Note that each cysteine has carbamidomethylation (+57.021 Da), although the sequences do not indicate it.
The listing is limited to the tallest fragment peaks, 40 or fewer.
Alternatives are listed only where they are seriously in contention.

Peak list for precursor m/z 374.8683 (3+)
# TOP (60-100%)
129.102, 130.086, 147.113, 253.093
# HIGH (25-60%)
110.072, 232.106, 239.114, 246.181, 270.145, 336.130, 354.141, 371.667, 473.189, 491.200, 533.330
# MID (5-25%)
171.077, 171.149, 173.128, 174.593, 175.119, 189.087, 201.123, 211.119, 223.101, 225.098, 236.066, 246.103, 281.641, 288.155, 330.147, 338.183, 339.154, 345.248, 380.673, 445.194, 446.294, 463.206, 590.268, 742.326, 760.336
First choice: DHTHVSTVVK (confidence 99%)
Chemical formula: C48H79N15O16 | Share of listed intensity explained: 84% | Bonds covered: 8 of 9 | Specificity: one end was not made by the enzyme
Peak assignments:
* 110.072 = immonium H
* 129.102 = y1-H2O+
* 130.086 = y1-NH3+
* 147.113 = y1+
* 171.077 = int. ST-H2O
* 173.128 = y3++
* 189.087 = int. ST
* 201.123 = int. TV
* 211.119 = int. HT-CO
* 225.098 = a2+
* 239.114 = int. HT
* 246.103 = b4++
* 246.181 = y2+
* 253.093 = b2+
* 270.145 = int. VST-H2O
* 288.155 = int. VST
* 330.147 = b6-H2O++
* 336.130 = b3-H2O+
* 338.183 = int. THV
* 339.154 = b6++
* 345.248 = y3+
* 354.141 = b3+
* 380.673 = b7-H2O++
* 446.294 = y4+
* 463.206 = a4+
* 473.189 = b4-H2O+
* 491.200 = b4+
* 533.330 = y5+
* 590.268 = b5+
* 760.336 = b7-H2O+

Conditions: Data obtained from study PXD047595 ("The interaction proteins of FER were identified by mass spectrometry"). Source organism: Arabidopsis thaliana. Recorded for this sample: genotype: FER-GFP transgenic; treatment: FER-GFP pull-down. enzyme=trypsin. Spectra were recorded on Q Exactive Plus using HCD fragmentation.